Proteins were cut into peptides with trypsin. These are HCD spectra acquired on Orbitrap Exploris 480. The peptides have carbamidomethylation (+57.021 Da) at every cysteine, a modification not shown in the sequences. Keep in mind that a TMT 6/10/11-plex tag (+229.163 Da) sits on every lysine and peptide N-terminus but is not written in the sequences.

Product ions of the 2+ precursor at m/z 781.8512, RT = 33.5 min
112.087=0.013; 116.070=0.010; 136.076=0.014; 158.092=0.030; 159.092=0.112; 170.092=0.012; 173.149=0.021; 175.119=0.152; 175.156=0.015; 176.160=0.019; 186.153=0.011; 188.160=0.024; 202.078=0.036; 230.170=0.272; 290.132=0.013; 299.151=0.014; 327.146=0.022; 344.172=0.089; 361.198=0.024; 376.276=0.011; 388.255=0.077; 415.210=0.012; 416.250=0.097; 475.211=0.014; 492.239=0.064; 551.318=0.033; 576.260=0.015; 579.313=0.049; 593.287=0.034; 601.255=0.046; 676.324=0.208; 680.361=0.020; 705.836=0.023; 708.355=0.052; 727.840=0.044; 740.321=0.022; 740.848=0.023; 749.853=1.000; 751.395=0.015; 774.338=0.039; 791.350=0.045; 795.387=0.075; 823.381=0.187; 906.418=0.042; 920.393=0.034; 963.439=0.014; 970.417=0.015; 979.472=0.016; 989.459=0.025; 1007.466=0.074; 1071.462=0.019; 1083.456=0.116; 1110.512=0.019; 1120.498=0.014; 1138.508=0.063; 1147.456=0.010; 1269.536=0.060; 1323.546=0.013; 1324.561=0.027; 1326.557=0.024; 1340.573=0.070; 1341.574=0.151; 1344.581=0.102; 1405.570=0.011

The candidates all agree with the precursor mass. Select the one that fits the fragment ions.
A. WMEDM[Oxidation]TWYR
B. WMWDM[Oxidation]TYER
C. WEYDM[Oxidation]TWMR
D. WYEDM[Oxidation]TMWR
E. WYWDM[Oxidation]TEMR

D (WYEDM[Oxidation]TMWR). Series b and y, matched ions: 5 for A, 3 for B, 10 for C, 12 for D and 4 for E.

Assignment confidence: confident
Fragment annotation:
  175.119 y1
  361.198 y2
  492.239 y3
  593.287 y4
  740.321 y5
  1147.456 y8
  416.250 b1
  579.313 b2
  708.355 b3
  823.381 b4
  970.417 b5
  1071.462 b6
  158.092 y1-NH3
  344.172 y2-NH3
  475.211 y3-NH3
  576.260 y4-NH3
  676.324 y5-CH4SO
  791.350 y6-CH4SO
  920.393 y7-CH4SO
  1083.456 y8-CH4SO
  906.418 b5-CH4SO
  1007.466 b6-CH4SO
  1138.508 b7-CH4SO
  388.255 a1
  551.318 a2
  680.361 a3
  795.387 a4
  749.853 p-CH4SO^2+
  112.087 imm R-NH3
  136.076 imm Y
  159.092 imm W
  230.170 intact tag